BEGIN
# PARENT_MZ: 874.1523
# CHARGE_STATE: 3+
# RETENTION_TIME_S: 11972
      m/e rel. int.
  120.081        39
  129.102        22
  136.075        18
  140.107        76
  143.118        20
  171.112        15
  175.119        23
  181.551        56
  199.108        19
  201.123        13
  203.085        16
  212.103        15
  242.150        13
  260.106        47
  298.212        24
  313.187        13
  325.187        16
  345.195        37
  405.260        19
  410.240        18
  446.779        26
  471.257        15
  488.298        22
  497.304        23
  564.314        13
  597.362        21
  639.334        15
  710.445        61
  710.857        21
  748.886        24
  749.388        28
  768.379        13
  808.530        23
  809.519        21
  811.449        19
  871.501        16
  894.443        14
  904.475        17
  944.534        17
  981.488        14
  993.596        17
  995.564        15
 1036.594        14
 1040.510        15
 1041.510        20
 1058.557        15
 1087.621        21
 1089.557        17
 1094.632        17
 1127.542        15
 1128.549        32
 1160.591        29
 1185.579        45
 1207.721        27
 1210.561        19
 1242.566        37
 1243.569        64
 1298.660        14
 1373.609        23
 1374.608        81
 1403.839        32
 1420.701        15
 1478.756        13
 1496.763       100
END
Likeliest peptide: LK(prop)LGEIVTTIPTIGFNVETVEYK
Certainty: 90%
Calculated monoisotopic mass: 2619.4411 Da
Intensity explained: 36%
Cleavages seen: 11 of 22
Order taken from the database: L1-K2, L3-E5, T8-I10, P11-T12, N16-V17, T19-K23
Fragment annotation: immonium F at 120.081, y1-H2O at 129.102, immonium Y at 136.075, b2 at 298.212, b7^2+ at 405.260, b8-H2O^2+ at 446.779, b9-H2O^2+ at 497.304, b5 at 597.362, y5 at 639.334, b6 at 710.445, y13^2+ at 748.886, y13^2+ isotope at 749.388, y6 at 768.379, b7 at 809.519, y8 at 981.488, b9-H2O at 993.596, y9 at 1128.549, y10 at 1185.579, y11 at 1298.660, y13-H2O at 1478.756, y13 at 1496.763

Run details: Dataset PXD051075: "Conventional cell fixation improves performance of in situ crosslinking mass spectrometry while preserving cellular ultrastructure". The study covers Escherichia coli and Homo sapiens. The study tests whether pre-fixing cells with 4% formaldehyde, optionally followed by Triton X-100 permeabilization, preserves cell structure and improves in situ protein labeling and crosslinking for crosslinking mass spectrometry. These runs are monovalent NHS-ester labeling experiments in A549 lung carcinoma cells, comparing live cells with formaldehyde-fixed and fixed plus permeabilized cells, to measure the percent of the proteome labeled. The peptides result from digestion with trypsin. Instrument: Orbitrap Eclipse (fragmentation by HCD).